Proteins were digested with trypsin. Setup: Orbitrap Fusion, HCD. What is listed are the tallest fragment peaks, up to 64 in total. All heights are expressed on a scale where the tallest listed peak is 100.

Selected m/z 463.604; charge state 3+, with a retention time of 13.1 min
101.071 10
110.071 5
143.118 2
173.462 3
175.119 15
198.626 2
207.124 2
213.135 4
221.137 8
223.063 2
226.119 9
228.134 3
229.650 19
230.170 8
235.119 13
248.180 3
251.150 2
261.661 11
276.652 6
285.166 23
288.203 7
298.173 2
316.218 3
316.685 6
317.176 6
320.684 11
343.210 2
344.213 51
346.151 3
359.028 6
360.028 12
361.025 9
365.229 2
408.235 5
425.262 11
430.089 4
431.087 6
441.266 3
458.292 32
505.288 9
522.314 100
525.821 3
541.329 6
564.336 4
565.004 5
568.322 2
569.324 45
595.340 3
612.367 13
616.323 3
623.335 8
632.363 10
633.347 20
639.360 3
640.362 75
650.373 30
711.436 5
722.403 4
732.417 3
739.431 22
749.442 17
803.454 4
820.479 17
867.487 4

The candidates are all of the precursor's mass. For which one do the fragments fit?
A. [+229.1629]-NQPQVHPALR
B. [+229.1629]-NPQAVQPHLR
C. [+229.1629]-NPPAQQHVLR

B fits best.

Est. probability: 99%
Peak identities: imm Q (101.071) | imm H (110.071) | y1 (175.119) | int(PH-CO) (207.124) | y3(2+) (213.135) | int(PQ) (226.119) | int(VQ) (228.134) | tag ion (230.170) | int(PH) (235.119) | int(HL) (251.150) | y4(2+) (261.661) | y2 (288.203) | a1 (316.218) | y5-NH3(2+) (317.176) | b1 (344.213) | y3-NH3 (408.235) | y3 (425.262) | b2 (441.266) | y4-NH3 (505.288) | y4 (522.314) | a3 (541.329) | b3 (569.324) | a4 (612.367) | b4-NH3 (623.335) | y5-NH3 (633.347) | b4 (640.362) | y5 (650.373) | a5 (711.436) | b5-NH3 (722.403) | y6-NH3 (732.417) | b5 (739.431) | y6 (749.442) | y7-NH3 (803.454) | y7 (820.479) | b6 (867.487)